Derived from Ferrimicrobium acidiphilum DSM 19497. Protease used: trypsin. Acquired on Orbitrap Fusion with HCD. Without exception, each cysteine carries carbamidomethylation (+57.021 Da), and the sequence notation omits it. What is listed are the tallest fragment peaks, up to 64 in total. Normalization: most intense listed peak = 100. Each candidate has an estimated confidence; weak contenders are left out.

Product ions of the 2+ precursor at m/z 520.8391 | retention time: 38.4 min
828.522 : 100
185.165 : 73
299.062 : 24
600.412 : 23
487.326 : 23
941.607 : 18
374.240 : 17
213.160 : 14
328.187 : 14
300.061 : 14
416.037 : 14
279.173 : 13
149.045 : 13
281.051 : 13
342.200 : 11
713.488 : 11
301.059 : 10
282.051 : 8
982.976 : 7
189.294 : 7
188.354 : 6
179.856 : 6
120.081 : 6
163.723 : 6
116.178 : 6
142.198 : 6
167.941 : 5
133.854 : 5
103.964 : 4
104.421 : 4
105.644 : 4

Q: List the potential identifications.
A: {"VIDIILNLK": "99%"}

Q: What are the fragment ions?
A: 185.17 a2, 213.16 b2, 328.19 b3, 342.20 int IDI, 374.24 y3, 487.33 y4, 600.41 y5, 713.49 y6, 828.52 y7, 941.61 y8